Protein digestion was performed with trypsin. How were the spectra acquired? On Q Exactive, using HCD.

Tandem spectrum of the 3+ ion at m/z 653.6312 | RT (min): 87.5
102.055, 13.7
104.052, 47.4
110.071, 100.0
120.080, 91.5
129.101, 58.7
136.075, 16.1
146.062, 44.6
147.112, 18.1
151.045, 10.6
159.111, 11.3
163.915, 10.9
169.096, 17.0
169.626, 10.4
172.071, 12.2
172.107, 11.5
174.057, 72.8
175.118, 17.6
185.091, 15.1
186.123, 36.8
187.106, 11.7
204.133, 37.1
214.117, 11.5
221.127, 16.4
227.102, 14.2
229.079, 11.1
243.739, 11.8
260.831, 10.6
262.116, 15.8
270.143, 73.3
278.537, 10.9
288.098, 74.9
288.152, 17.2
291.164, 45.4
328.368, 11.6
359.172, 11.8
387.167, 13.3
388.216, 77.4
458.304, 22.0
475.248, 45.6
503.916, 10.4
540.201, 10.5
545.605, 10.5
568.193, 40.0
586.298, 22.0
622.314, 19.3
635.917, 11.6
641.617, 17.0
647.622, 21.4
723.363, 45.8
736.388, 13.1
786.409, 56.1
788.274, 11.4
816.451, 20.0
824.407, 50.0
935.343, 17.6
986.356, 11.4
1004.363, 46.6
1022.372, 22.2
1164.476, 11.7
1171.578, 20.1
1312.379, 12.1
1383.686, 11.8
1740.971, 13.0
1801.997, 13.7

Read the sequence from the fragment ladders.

From precursor m/z 653.6312 and charge 3+, the neutral mass comes to 1957.872 Da.

y series | from C-terminus | start H2O + H+ (19.018):
y1 147.112: +128.094 = K
y2 204.133: +57.021 = G
y3 291.164: +87.031 = S
y4 388.216: +97.052 = P
y5 475.248: +87.032 = S
y6 622.314: +147.066 = F
y7 723.363: +101.049 = T
y8 824.407: +101.044 = T
y 1171.578: +347.171 = an unread stretch
Remaining mass between the last y ion and MH+: 787.30 = an unread stretch

b fragments, read from the N-terminus, starting with one proton (1.007):
b2 229.079: +228.072 = tentatively N + N
b 568.193: +339.114 = an unread stretch
b 788.274: +220.081 = maybe G + Y; order not shown
b 935.343: +147.069 = F
b 1022.372: +87.029 = S

Given the precursor mass, the b ion at 1022.372 and the y ion at 824.407 break bonds that are 113.11 apart: L/I

The steps fix [gap 228.072][gap 339.114][gap 220.081]FSLTTFSPSGK, where a mass stands for residues that they leave open. Any L could be I.

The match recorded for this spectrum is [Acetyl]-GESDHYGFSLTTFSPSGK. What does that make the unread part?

Gap 228.072 -> [Acetyl]-GE (228.075)
Gap 339.114 -> SDH (339.118)
Gap 220.081 -> YG (220.085)
Peptide mass: 1957.869 Da (calculated).

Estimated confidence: confident
Assigned peaks:
147.112: y1 +K
204.133: y2 +G
291.164: y3 +S
388.216: y4 +P
475.248: y5 +S
622.314: y6 +F
723.363: y7 +T
824.407: y8 +T
1171.578: y11 +FSL
586.298: y11++
229.079: b2 +[Acetyl]-GE
568.193: b5 +SDH
788.274: b7 +YG
935.343: b8 +F
1022.372: b9 +S
129.101: y1-H2O
186.123: y2-H2O
187.106: y2-NH3
1004.363: b9-H2O
540.201: a5
647.622: precursor-H2O+++
185.091: internal SP
102.055: immonium E
110.071: immonium H
120.080: immonium F
136.075: immonium Y